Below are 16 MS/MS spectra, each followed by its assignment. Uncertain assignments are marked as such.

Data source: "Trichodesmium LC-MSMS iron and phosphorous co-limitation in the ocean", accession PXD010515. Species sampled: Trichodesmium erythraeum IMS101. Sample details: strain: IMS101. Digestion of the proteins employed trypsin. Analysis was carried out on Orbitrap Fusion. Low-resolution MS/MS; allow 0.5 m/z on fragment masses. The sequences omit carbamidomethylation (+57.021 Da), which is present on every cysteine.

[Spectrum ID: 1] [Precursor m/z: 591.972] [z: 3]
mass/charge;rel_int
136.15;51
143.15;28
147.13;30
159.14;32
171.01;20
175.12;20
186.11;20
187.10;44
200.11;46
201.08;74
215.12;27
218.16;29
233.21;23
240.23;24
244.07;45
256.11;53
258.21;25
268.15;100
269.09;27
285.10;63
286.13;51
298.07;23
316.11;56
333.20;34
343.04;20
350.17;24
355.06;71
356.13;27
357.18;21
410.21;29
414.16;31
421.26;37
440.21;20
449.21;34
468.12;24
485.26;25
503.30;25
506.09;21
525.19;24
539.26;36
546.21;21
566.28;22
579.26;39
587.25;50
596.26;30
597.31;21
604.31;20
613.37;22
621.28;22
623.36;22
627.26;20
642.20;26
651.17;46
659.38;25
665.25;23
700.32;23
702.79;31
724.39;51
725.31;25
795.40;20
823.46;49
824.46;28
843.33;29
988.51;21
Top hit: VSVYPLAQEANVAVDQA
Estimated probability: 0.99
Annotated peaks: 136.15: Imm-Y; 159.14: a2; 187.10: b2; 200.11: y2-H2O; 218.16: y2; 258.21: a3; 268.15: b3-H2O; 333.20: y3; 449.21: b4; 485.26: y5-H2O or b9-H2O^2; 503.30: y5; 546.21: b5; 587.25: b11^2; 659.38: b6; 843.33: b16^2

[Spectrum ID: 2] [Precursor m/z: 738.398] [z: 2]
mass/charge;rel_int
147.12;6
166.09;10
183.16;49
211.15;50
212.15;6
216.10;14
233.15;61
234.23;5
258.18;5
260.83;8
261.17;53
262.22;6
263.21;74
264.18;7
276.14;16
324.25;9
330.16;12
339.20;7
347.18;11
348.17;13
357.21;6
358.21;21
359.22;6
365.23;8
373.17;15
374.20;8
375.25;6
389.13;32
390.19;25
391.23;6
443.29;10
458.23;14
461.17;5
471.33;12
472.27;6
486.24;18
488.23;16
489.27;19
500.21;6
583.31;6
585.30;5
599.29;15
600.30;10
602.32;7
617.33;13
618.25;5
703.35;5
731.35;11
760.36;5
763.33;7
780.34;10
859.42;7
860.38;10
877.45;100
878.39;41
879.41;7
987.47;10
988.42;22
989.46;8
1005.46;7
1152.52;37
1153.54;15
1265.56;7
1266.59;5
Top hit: IPIFQPYQVNEK
Estimated probability: 0.99
Annotated peaks: 147.12: y1; 183.16: a2; 211.15: b2; 258.18: y2-H2O; 276.14: y2; 324.25: b3; 373.17: y3-NH3; 390.19: y3; 391.23: y3 iso1; 443.29: a4; 471.33: b4; 489.27: y4; 599.29: b5 or y5-H2O; 617.33: y5; 618.25: y5 iso1; 763.33: y6-NH3; 780.34: y6; 860.38: y7-NH3; 877.45: y7; 878.39: y7 iso1; 987.47: b8 or y8-H2O; 988.42: y8-NH3; 989.46: y8-NH3 iso1; 1005.46: y8; 1152.52: y9; 1153.54: y9 iso1; 1265.56: y10; 1266.59: y10 iso1

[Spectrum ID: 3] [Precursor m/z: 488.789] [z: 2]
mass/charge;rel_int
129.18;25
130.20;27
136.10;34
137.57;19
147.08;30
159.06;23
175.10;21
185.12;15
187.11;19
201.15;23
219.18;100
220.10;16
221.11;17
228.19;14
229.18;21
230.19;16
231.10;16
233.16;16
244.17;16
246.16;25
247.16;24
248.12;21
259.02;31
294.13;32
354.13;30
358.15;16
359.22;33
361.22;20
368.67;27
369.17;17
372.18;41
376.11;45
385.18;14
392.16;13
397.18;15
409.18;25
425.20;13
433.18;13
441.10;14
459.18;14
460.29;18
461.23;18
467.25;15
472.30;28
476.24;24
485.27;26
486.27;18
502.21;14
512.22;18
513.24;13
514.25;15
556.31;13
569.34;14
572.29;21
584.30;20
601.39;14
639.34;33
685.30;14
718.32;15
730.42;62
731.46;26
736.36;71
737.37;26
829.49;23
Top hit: FVEEILVK
Estimated probability: 0.99
Annotated peaks: 147.08: y1; 219.18: a2; 228.19: y2-H2O; 229.18: y2-NH3 or b2-H2O; 246.16: y2; 247.16: b2; 358.15: b3-H2O; 359.22: y3; 376.11: b3; 472.30: y4; 601.39: y5; 730.42: y6; 829.49: y7

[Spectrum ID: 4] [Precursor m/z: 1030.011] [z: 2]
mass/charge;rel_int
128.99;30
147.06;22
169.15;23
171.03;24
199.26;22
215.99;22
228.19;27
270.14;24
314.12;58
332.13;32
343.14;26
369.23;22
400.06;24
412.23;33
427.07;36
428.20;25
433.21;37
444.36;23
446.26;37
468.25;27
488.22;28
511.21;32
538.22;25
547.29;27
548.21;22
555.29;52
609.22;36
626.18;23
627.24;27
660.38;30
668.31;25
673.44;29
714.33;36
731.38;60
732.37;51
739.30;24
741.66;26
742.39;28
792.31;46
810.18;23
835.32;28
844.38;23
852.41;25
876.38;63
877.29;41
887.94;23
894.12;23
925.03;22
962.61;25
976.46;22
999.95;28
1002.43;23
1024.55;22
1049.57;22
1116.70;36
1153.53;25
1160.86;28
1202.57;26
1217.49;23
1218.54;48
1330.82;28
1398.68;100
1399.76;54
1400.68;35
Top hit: VKGEGEEITVEVLDDSPSR
Estimated probability: 0.90
Annotated peaks: 228.19: b2; 446.26: y4; 609.22: y11^2; 887.94: y16^2; 1024.55: b10-H2O; 1116.70: y10; 1153.53: b11-H2O; 1217.49: y11; 1330.82: y12

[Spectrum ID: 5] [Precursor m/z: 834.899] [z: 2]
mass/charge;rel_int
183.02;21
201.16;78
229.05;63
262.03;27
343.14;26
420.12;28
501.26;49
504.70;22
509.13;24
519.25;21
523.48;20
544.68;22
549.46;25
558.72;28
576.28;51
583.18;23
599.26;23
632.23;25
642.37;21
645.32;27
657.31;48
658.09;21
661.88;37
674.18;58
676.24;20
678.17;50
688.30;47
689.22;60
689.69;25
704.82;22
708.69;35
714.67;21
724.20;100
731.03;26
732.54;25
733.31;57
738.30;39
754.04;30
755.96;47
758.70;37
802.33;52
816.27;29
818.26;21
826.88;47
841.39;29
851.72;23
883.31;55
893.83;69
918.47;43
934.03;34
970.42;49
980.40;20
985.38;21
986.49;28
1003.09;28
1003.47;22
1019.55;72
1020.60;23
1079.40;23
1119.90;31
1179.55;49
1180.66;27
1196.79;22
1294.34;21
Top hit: VEFNCTTENVQSIK
Estimated probability: 0.90
Annotated peaks: 201.16: a2; 229.05: b2; 632.23: b5-H2O; 688.30: y6; 733.31: b6-H2O; 826.88: precursor-NH3^2; 918.47: y8; 1019.55: y9; 1020.60: y9 iso1; 1179.55: y10; 1180.66: y10 iso1

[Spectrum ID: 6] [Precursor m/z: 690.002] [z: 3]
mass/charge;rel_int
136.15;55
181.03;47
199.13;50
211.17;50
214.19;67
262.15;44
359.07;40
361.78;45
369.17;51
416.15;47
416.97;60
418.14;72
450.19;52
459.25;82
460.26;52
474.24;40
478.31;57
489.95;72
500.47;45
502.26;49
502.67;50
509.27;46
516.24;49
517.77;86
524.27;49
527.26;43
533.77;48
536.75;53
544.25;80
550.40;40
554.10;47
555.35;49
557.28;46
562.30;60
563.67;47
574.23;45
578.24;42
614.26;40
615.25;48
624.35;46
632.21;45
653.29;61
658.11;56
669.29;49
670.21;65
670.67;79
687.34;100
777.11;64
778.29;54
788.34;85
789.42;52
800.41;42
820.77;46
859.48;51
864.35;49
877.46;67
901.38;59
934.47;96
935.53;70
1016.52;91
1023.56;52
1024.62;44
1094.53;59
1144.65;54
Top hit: QADEYISLIDIMGEISDR
Estimated probability: 0.90
Annotated peaks: 136.15: Imm-Y; 877.46: y15^2

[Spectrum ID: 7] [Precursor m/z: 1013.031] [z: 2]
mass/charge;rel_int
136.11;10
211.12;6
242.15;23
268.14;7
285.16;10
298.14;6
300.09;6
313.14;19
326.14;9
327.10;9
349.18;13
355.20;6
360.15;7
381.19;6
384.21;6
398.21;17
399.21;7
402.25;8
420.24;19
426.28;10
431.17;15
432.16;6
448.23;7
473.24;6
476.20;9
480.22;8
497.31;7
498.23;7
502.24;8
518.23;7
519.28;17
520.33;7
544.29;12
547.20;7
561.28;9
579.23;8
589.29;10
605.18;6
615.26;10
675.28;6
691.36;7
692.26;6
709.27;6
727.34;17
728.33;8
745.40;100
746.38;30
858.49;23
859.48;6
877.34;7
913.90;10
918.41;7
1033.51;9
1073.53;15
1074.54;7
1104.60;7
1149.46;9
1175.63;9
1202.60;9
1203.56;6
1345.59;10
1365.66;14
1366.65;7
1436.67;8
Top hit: GLAALYAYESQIPEVATTK
Estimated probability: 0.99
Annotated peaks: 136.11: Imm-Y; 242.15: b3; 285.16: a4; 313.14: b4; 349.18: y3; 398.21: a5; 402.25: y4-H2O; 420.24: y4; 426.28: b5; 502.24: y5-NH3; 519.28: y5; 520.33: y5 iso1; 561.28: a6; 589.29: b6; 727.34: y7-H2O; 745.40: y7; 746.38: y7 iso1; 858.49: y8; 859.48: y8 iso1; 1073.53: y10; 1074.54: y10 iso1; 1149.46: b11-H2O; 1202.60: y11; 1203.56: y11 iso1; 1365.66: y12; 1366.65: y12 iso1; 1436.67: y13

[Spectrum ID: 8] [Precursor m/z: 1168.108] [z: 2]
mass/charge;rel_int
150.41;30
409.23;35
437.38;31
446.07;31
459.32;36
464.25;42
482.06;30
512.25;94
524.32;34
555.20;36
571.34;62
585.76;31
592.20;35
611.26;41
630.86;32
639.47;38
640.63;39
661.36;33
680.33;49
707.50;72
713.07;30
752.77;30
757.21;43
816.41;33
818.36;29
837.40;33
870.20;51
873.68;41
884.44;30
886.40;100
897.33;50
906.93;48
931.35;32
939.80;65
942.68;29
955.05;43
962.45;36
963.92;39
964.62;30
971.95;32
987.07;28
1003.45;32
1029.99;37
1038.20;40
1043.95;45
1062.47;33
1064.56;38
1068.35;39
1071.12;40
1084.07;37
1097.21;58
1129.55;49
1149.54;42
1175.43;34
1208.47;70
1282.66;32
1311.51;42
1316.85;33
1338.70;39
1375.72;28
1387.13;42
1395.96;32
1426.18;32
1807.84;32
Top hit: IM[Oxidation]IHQPLGGAQGQATDIEIQAK
Estimated probability: 0.90
Annotated peaks: 459.32: y4; 639.47: b5; 816.41: y7; 818.36: b16^2; 1038.20: y20^2

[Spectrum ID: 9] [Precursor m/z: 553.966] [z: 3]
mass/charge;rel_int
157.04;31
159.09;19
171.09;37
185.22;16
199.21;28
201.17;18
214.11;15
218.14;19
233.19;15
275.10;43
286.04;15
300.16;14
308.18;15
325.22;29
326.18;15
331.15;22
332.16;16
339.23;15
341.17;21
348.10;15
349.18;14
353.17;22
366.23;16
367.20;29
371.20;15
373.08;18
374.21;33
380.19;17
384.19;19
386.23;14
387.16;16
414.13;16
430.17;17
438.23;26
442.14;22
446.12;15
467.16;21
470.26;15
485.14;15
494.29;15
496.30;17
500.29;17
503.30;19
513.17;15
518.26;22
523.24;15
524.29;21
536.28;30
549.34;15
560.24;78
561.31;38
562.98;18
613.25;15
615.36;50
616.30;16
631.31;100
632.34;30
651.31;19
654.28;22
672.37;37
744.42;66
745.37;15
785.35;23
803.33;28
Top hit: QLVAEMMILAGEVGAK
Estimated probability: 0.99
Annotated peaks: 171.09: b3^2; 214.11: a2; 218.14: y2; 275.10: y3; 341.17: b3; 374.21: y4; 384.19: a4; 503.30: y5; 523.24: b5-H2O; 560.24: y6; 561.31: y6 iso1; 613.25: y7-H2O; 631.31: y7; 632.34: y7 iso1; 654.28: b6-H2O; 672.37: b6; 744.42: y8; 745.37: y8 iso1; 785.35: b7-H2O; 803.33: b7

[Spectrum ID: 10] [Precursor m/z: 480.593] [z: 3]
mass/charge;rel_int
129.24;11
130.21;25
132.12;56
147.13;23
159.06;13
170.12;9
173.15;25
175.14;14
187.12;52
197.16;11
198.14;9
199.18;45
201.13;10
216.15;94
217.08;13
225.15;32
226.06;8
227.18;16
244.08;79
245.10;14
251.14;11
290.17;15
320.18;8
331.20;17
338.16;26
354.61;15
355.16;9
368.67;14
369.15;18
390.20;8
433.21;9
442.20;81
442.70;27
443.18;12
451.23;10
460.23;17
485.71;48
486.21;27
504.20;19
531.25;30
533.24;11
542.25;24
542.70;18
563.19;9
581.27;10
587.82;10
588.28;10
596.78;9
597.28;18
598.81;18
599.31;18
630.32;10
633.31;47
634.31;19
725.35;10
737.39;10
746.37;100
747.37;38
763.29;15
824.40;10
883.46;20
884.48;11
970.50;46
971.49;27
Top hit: GWILSHLENSGVK
Estimated probability: 0.99
Annotated peaks: 147.13: y1; 159.06: Imm-W; 216.15: a2; 244.08: b2; 390.20: y4; 442.20: y8^2; 485.71: y9^2; 504.20: y5; 542.25: y10^2; 599.31: y11^2; 633.31: y6; 634.31: y6 iso1; 746.37: y7; 747.37: y7 iso1; 883.46: y8; 884.48: y8 iso1; 970.50: y9; 971.49: y9 iso1

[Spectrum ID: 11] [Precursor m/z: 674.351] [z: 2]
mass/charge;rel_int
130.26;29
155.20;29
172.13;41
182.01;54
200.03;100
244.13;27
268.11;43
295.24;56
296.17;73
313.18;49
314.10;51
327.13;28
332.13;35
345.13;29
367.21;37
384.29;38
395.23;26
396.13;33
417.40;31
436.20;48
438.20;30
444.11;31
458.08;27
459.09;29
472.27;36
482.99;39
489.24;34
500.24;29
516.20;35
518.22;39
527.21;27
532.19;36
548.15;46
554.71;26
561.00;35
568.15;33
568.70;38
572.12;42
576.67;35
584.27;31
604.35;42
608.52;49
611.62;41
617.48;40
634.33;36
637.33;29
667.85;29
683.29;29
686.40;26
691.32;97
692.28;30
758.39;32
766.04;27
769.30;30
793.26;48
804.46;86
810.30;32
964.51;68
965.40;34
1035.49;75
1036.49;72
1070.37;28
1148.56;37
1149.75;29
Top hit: QAIACLSDQTLK
Estimated probability: 0.99
Annotated peaks: 172.13: a2; 200.03: b2; 296.17: b3-NH3; 313.18: b3; 367.21: b4-NH3; 384.29: b4; 482.99: y8^2; 489.24: y4; 518.22: y9^2; 527.21: b5-NH3; 604.35: y5; 691.32: y6; 692.28: y6 iso1; 804.46: y7; 964.51: y8; 965.40: y8 iso1; 1035.49: y9; 1070.37: b10-H2O; 1148.56: y10; 1149.75: y10 iso1

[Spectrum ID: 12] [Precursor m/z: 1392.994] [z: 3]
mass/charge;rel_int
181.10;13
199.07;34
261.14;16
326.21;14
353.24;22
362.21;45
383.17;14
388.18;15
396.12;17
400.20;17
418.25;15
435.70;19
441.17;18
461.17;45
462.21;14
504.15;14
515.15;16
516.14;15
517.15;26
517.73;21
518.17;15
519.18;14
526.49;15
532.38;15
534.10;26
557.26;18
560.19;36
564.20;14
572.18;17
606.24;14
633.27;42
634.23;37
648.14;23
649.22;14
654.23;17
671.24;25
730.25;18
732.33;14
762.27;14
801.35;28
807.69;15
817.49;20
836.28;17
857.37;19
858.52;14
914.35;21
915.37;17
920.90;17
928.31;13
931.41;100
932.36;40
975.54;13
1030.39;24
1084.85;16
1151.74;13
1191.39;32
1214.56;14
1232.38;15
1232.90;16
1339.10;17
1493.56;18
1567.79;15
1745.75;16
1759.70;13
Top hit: GDPTYVVIEGEQTLAEYGLNAVCTHLGCVVPWNGSENK
Estimated probability: 0.60
Annotated peaks: 261.14: y2; 534.10: y5 or b5; 633.27: b6; 648.14: y6; 730.25: y13^2; 732.33: b7; 914.35: y8-NH3; 931.41: y8; 932.36: y8 iso1; 1030.39: y9; 1151.74: b22-H2O^2

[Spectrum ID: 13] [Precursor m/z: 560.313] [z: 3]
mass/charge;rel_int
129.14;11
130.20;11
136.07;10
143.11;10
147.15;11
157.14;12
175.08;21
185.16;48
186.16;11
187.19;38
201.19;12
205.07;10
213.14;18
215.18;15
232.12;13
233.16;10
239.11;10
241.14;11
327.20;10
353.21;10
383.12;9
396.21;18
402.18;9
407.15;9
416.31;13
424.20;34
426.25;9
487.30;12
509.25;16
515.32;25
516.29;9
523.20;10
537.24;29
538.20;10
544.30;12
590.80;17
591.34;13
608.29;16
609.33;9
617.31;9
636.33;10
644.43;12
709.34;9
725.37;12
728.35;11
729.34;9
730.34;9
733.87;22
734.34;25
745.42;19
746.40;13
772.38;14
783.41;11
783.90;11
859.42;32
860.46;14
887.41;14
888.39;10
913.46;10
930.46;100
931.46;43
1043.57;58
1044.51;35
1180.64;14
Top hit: IVANTHIANTEVQIR
Estimated probability: 0.99
Annotated peaks: 157.14: y1-H2O; 175.08: y1; 185.16: a2; 213.14: b2; 416.31: y3; 509.25: b10-H2O^2; 515.32: y4; 516.29: y4 iso1; 590.80: y10^2; 608.29: a6; 636.33: b6; 644.43: y5; 728.35: y6-NH3; 734.34: y13^2; 745.42: y6; 783.90: y14^2; 859.42: y7; 860.46: y7 iso1; 913.46: y8-NH3; 930.46: y8; 931.46: y8 iso1; 1043.57: y9; 1044.51: y9 iso1; 1180.64: y10

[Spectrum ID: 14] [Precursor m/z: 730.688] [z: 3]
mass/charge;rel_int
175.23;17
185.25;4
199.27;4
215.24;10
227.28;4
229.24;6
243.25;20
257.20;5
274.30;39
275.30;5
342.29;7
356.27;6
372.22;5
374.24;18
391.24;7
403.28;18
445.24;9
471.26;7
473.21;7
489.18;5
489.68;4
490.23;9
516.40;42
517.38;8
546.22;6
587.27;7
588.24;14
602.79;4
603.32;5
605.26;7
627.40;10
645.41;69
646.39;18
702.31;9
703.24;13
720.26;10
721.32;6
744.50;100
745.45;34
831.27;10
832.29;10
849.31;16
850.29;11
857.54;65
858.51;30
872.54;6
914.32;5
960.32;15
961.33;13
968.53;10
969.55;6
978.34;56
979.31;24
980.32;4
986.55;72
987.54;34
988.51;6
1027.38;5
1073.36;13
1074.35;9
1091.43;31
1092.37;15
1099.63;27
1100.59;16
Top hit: QDM[Oxidation]VDDEELLELVELEVR
Estimated probability: 0.99
Annotated peaks: 175.23: y1; 257.20: y2-NH3; 274.30: y2; 374.24: b3-NH3; 391.24: b3; 403.28: y3; 473.21: b4-NH3; 490.23: b4; 516.40: y4; 517.38: y4 iso1; 546.22: b9^2; 587.27: b5-H2O; 588.24: b5-NH3; 602.79: b10^2; 605.26: b5; 627.40: y5-H2O; 645.41: y5; 646.39: y5 iso1; 702.31: b6-H2O; 703.24: b6-NH3; 720.26: b6; 744.50: y6; 745.45: y6 iso1; 831.27: b7-H2O; 849.31: b7; 850.29: b7 iso1; 857.54: y7; 858.51: y7 iso1; 960.32: b8-H2O; 968.53: y8-H2O; 978.34: b8; 979.31: b8 iso1; 986.55: y8; 987.54: y8 iso1; 1091.43: b9; 1092.37: b9 iso1; 1099.63: y9; 1100.59: y9 iso1

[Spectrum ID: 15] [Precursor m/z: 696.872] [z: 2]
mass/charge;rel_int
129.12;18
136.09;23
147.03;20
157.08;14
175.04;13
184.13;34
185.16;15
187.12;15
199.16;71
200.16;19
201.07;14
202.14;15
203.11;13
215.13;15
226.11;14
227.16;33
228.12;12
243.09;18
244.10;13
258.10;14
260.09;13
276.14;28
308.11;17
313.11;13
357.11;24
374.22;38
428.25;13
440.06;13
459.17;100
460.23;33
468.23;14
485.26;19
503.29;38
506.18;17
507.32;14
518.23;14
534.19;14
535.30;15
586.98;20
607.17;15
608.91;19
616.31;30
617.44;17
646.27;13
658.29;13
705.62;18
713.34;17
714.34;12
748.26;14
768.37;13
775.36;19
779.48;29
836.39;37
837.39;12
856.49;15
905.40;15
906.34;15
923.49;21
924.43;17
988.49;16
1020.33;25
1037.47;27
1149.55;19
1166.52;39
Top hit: ILENSGYIENLK
Estimated probability: 0.99
Annotated peaks: 129.12: y1-H2O; 136.09: Imm-Y; 147.03: y1; 199.16: a2; 227.16: b2; 243.09: y2-NH3; 260.09: y2; 374.22: y3; 485.26: y4-H2O; 503.29: y4; 616.31: y5; 779.48: y6; 836.39: y7; 837.39: y7 iso1; 905.40: y8-H2O; 923.49: y8; 1037.47: y9; 1149.55: y10-NH3; 1166.52: y10

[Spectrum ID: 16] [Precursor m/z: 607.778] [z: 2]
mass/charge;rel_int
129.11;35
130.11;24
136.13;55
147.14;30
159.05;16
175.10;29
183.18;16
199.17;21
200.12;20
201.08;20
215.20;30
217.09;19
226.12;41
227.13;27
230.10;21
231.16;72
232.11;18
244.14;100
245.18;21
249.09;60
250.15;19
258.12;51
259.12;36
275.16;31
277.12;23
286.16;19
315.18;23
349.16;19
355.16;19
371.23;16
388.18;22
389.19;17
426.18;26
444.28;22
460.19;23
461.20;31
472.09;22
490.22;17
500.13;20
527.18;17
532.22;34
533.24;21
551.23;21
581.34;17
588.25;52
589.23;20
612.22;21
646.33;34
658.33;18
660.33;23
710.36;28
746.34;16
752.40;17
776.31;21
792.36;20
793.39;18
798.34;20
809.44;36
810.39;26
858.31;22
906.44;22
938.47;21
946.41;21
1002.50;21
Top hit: EFEYNAWQK
Estimated probability: 0.99
Annotated peaks: 129.11: y1-H2O; 136.13: Imm-Y; 147.14: y1; 159.05: Imm-W; 249.09: a2; 275.16: y2; 277.12: b2; 388.18: b3-H2O; 461.20: y3; 532.22: y4; 551.23: b4-H2O; 646.33: y5; 792.36: y6-NH3; 809.44: y6; 938.47: y7